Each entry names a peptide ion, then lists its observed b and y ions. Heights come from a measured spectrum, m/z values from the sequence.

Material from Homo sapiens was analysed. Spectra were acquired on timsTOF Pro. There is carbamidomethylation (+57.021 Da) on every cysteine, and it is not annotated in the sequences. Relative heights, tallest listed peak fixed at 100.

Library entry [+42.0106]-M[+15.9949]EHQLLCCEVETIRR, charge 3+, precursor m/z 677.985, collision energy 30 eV
331.220 73 y_2
387.235 69 y_6 2+
456.155 42 b_3
545.352 75 y_4
584.213 75 b_4
611.787 55 y_9 2+
630.246 84 b_9 2+
668.329 35 y_10 2+
679.781 17 b_10 2+
697.297 56 b_5
724.871 100 y_11 2+
788.900 38 y_12 2+
810.381 37 b_6
857.430 61 y_13 2+
921.951 35 y_14 2+
970.412 13 b_7
1062.536 12 y_8
1259.485 24 b_9

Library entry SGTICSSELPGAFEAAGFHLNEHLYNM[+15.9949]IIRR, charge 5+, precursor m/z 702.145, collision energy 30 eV
246.108 42 b_3
359.193 65 b_4
606.255 66 b_6
693.287 93 b_7
737.883 100 y_11 2+
794.425 92 y_12 2+
822.330 47 b_8
935.414 7 b_9
936.489 48 y_14 2+
964.999 72 y_15 2+
981.530 80 y_7
1000.518 75 y_16 2+
1032.467 45 b_10
1089.488 56 b_11
1100.558 56 y_18 2+
1286.648 56 y_22 2+

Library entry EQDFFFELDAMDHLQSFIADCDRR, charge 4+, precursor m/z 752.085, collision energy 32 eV
258.108 38 b_2
331.220 58 y_2
373.135 51 b_3
520.204 72 b_4
606.278 50 y_4
690.838 73 y_11 2+
759.368 100 y_12 2+
816.881 57 y_13 2+
882.401 51 y_14 2+
917.920 66 y_15 2+
975.433 99 y_16 2+
977.420 53 b_16 2+
1031.975 56 y_17 2+
1056.467 71 b_8
1096.497 73 y_18 2+
1170.031 84 y_19 2+

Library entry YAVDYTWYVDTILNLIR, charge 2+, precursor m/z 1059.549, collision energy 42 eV
334.176 100 b_3
449.203 43 b_4
515.330 88 y_4
612.266 84 b_5
628.414 72 y_5
713.314 8 b_6
899.393 44 b_7
1056.641 20 y_9
1062.457 46 b_8
1219.704 72 y_10

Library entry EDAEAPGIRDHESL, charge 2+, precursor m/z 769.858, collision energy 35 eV
245.077 65 b_2
316.114 25 b_3
348.177 35 y_3
445.157 100 b_4
485.235 12 y_4
516.194 54 b_5
600.262 36 y_5
756.363 24 y_6
926.469 25 y_8
939.453 23 b_9
1023.522 43 y_9
1054.480 48 b_10
1094.559 15 y_10
1191.539 30 b_11

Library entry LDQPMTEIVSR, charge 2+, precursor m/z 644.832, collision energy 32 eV
229.118 14 b_2
262.151 8 y_2
357.177 22 b_3
361.219 19 y_3
454.230 7 b_4
474.303 13 y_4
585.270 2 b_5
603.346 11 y_5
686.318 10 b_6
704.394 23 y_6
815.360 2 b_7
835.434 19 y_7
932.487 100 y_8
1060.546 4 y_9
1175.573 5 y_10

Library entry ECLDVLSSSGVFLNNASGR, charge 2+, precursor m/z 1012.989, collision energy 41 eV
232.140 71 y_2
290.081 100 b_2
319.172 81 y_3
403.165 28 b_3
504.252 66 y_5
518.192 70 b_4
617.260 78 b_5
618.295 78 y_6
730.344 78 b_6
731.379 67 y_7
817.376 87 b_7
878.448 32 y_8
977.516 47 y_9
991.440 100 b_9
1034.538 73 y_10
1048.462 59 b_10
1121.570 30 y_11
1147.530 68 b_11
1208.602 59 y_12
1408.718 34 y_14

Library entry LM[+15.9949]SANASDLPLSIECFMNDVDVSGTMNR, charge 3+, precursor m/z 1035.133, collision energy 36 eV
261.127 76 b_2
419.196 85 b_4
420.202 51 y_3
521.250 61 y_4
578.271 57 y_5
604.272 15 y_11 2+
604.276 58 b_6
665.304 18 y_6
669.792 71 y_12 2+
764.372 43 y_7
806.335 74 b_8
823.342 90 y_14 2+
879.399 100 y_8
887.863 33 y_15 2+
919.419 71 b_9
978.467 32 y_9
987.921 40 y_17 2+
1092.990 53 y_19 2+
1093.494 38 y_10
1129.556 28 b_11
1149.532 30 y_20 2+
1207.537 17 y_11
1216.588 21 b_12
1329.672 40 b_13
1338.578 68 y_12
1343.101 64 y_24 2+

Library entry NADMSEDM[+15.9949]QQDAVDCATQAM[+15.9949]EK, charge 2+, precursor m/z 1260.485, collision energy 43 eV
519.187 100 b_5
622.286 64 y_5
763.256 71 b_7
1038.350 60 b_9
1281.436 61 b_11

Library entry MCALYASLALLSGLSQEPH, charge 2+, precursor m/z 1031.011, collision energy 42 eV
253.130 96 y_2
292.078 62 b_2
363.116 54 b_3
382.172 78 y_3
476.200 78 b_4
510.231 36 y_4
597.263 44 y_5
639.263 34 b_5
710.300 22 b_6
710.347 50 y_6
767.368 100 y_7
854.400 43 y_8
910.416 47 b_8
967.484 34 y_9
981.453 52 b_9
1080.568 20 y_10
1094.537 27 b_10
1151.605 27 y_11
1207.621 40 b_11
1351.722 6 y_13
1464.759 18 b_14

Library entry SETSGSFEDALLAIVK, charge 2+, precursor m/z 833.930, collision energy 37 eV
217.082 78 b_2
246.181 48 y_2
318.130 70 b_3
359.265 100 y_3
405.162 39 b_4
430.302 66 y_4
462.183 35 b_5
543.386 30 y_5
549.215 30 b_6
656.471 43 y_6
696.284 44 b_7
727.508 45 y_7
825.326 67 b_8
842.535 74 y_8
940.353 5 b_9
971.577 25 y_9
1011.390 41 b_10
1118.646 43 y_10
1205.678 32 y_11
1237.558 24 b_12
1262.699 35 y_12
1349.731 12 y_13

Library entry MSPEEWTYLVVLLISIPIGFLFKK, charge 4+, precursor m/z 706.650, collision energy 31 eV
531.839 57 y_9 2+
575.355 55 y_10 2+
631.897 100 y_11 2+
794.515 75 y_14 2+
949.587 42 y_8
1024.408 58 b_8
1149.703 66 y_10

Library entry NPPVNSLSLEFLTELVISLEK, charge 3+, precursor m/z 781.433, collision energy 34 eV
389.239 32 y_3
408.224 39 b_4
476.271 34 y_4
516.303 62 y_9 2+
572.845 100 y_10 2+
589.356 48 y_5
688.424 52 y_6
710.900 40 y_12 2+
722.383 27 b_7
801.508 44 y_7
809.415 5 b_8
922.499 33 b_9
930.551 67 y_8
1031.598 22 y_9
1051.542 44 b_10
1066.099 51 y_19 2+
1144.682 10 y_10
1198.610 62 b_11

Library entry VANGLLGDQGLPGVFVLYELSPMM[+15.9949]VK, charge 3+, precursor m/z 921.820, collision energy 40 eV
342.177 49 b_4
455.261 52 b_5
621.310 43 y_5
625.367 36 b_7
708.342 62 y_6
740.394 69 b_8
821.426 78 y_7
863.451 100 y_15 2+
868.452 54 b_9
919.993 78 y_16 2+
925.474 58 b_10
950.469 18 y_8
1038.558 48 b_11
1113.532 62 y_9
1226.616 82 y_10